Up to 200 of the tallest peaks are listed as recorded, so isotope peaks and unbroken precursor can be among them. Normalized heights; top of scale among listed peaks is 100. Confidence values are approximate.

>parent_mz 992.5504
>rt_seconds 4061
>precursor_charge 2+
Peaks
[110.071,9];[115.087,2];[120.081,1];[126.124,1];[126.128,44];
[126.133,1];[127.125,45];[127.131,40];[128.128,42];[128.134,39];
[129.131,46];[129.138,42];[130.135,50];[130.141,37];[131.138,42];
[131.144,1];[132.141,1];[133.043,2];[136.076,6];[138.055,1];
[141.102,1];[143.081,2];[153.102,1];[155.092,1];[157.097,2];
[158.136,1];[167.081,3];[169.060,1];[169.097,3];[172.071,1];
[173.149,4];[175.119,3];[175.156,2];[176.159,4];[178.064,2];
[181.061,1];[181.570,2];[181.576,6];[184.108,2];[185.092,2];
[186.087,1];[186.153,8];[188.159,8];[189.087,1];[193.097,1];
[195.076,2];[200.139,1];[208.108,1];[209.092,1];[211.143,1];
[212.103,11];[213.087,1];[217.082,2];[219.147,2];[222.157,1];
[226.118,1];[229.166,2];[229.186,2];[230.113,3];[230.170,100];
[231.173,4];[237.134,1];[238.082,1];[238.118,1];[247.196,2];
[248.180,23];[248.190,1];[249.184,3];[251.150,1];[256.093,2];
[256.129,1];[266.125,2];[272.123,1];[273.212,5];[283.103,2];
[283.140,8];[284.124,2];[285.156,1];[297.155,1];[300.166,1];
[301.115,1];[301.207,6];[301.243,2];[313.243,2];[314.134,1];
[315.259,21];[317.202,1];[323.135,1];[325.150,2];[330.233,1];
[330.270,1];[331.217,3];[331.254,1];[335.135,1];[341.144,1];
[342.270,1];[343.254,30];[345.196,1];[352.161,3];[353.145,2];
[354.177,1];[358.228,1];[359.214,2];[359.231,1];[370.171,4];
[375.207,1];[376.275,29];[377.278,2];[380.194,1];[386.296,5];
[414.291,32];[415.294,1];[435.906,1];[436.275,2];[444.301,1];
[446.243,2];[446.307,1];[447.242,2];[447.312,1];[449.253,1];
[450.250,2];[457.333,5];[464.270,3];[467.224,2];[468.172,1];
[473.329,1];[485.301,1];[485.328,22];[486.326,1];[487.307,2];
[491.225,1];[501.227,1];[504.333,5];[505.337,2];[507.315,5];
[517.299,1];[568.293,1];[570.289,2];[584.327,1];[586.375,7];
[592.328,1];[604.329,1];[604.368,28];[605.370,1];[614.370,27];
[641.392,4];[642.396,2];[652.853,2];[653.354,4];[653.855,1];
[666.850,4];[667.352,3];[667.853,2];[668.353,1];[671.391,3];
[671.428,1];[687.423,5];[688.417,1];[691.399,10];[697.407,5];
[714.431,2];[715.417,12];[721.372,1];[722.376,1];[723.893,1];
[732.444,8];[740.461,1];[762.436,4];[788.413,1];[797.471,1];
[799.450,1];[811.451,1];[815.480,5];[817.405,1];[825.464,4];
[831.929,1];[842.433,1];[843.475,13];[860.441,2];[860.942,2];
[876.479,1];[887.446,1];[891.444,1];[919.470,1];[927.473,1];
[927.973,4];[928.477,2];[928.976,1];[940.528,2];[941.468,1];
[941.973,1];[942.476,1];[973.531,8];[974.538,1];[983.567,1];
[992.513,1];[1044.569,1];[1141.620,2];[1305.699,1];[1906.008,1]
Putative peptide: (tmt)-LAAETQPAPNASPMK(tmt) (firm, 99%)
Modifications: a TMT 6/10/11-plex tag on the N-terminus and a TMT 6/10/11-plex tag on K15; Chemical formula: C81[13C]8H148N20[15N]2O26S; Theoretical neutral mass: 1983.0865 Da; Error: -0.1 ppm; Bond coverage: 14 of 14; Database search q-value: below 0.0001; Protein match: Voltage-dependent N-type calcium channel subunit alpha-1B (Cacna1b, O55017); Position in protein: 1996-2010; Protein's organism: Mus musculus; Neutral mass: 1983.086 Da; Stretches of unproven order: none
Identified fragments: 115.087 int(AA-28), 126.124 reporter ion, 126.128 reporter ion, 126.133 reporter ion, 127.125 reporter ion, 127.131 reporter ion, 128.128 reporter ion, 128.134 reporter ion, 129.131 reporter ion, 129.138 reporter ion, 130.135 reporter ion, 130.141 reporter ion, 131.138 reporter ion, 131.144 reporter ion, 132.141 reporter ion M+1, 141.102 int(PA-28), 143.081 int(AA), 157.097 int(SP-28), 167.081 int(SP-18), 169.097 int(PA), 184.108 int(PN-28), 185.092 int(SP), 186.087 int(NA), 212.103 int(PN), 226.118 int(QP), 230.113 int(TQ), 230.170 whole tag, 231.173 whole tag M+1, 238.118 int(ASP-18), 256.129 int(ASP), 272.123 int(AAE), 283.140 int(APN), 297.155 int(QPA), 315.259 a1, 343.254 b1, 354.177 int(APNA), 370.171 int(PNAS), 376.275 y1, 377.278 y1 M+1, 380.194 int(PAPN), 386.296 a2, 414.291 b2, 415.294 b2 M+1, 457.333 a3, 467.224 int(PNASP), 485.328 b3, 486.326 b3 M+1, 507.315 y2, 586.375 a4, 604.368 y3, 605.370 y3 M+1, 614.370 b4, 687.423 a5, 691.399 y4, 697.407 b5-18, 715.417 b5, 762.436 y5, 815.480 a6, 825.464 b6-18, 843.475 b6, 876.479 y6, 940.528 b7, 973.531 y7, 974.538 y7 M+1, 1044.569 y8, 1141.620 y9

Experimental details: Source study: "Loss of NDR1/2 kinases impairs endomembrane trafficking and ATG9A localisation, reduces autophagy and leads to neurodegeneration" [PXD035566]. Material from Mus musculus was analysed. Conditions of this sample: strain: C57BL/6J background; material: hippocampus; time: postnatal day 20; extract: total proteome (phospho-enrichment flow-through), high-pH reversed-phase fraction; tmt mix: 5 control and 5 Ndr1/2 double knockout hippocampi; fraction: high-pH fraction 4. Protease used: trypsin. Acquisition details: instrument Orbitrap Eclipse, fragmentation HCD.